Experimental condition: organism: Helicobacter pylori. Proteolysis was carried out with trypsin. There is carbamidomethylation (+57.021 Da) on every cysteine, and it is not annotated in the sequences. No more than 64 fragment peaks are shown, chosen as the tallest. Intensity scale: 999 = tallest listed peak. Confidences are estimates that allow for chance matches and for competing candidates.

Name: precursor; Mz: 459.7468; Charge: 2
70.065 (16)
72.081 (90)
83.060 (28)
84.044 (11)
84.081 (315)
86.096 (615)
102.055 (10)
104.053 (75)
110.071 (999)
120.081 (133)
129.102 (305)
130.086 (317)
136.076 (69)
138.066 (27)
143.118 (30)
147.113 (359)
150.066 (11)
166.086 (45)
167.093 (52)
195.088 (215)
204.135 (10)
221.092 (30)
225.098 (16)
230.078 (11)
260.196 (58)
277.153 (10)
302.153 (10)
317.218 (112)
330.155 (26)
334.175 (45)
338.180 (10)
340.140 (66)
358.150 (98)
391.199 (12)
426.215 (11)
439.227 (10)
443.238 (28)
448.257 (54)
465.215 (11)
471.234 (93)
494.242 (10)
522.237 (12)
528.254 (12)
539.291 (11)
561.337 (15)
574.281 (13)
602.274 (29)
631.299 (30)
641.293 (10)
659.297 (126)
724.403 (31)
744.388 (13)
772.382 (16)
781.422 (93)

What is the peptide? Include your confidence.
HGYLMGLK
Certainty: secure, 99%
Competing matches: none

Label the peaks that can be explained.
147.113 y1 | 260.196 y2 | 317.218 y3 | 448.257 y4 | 561.337 y5 | 724.403 y6 | 781.422 y7 | 195.088 b2 | 358.150 b3 | 471.234 b4 | 602.274 b5 | 659.297 b6 | 330.155 b6^2+ | 772.382 b7 | 129.102 y1-H2O | 130.086 y1-NH3 | 340.140 b3-H2O | 641.293 b6-H2O | 167.093 a2 | 443.238 a4 | 574.281 a5 | 631.299 a6 | 744.388 a7 | 221.092 GY internal | 277.153 YL internal | 302.153 LMG internal | 334.175 GYL internal | 465.215 GYLM internal | 84.081 imm K-NH3 | 86.096 imm L/I | 104.053 imm M | 110.071 imm H | 136.076 imm Y

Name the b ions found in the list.
b2, b3, b4, b5, b6 and b7.

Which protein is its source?
Alanine--tRNA ligase (alaS, P56452, Helicobacter pylori), residues 306 to 313.